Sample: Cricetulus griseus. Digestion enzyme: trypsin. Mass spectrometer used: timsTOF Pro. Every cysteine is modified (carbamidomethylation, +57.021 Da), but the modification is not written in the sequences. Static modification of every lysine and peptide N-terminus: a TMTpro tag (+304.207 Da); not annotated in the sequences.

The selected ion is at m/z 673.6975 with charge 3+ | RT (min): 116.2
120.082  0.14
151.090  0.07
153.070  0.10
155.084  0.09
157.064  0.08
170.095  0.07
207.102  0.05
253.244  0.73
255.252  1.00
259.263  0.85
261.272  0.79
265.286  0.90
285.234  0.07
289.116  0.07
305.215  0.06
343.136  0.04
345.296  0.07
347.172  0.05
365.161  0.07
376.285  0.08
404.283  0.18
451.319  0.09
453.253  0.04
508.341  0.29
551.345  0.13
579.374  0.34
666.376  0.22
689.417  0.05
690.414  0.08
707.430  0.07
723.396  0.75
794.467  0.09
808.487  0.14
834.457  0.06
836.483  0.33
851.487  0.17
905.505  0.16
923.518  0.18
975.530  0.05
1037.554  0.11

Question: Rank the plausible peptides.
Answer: VFDGLSNMGSQAGK 99%

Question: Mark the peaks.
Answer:
y1	451.32
y2	508.34
y3	579.37
y4	707.43
y5	794.47
y6	851.49
b1	404.28
b2	551.35
b3	666.38
b4	723.40
b5	836.48
b6	923.52
b7	1037.55
y4-17	690.41
y6-17	834.46
b6-18	905.51
a1	376.29
a5	808.49
F immonium	120.08
tag ion	305.22

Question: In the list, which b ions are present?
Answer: b1, b2, b3, b4, b5, b6 and b7.

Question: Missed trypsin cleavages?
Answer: None.

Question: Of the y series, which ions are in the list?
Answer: y1, y2, y3, y4, y5 and y6.

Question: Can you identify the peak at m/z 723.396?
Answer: Ion: b4. m/z: 723.396. Corresponds to the first 4 residues (VFDG), charge 1+.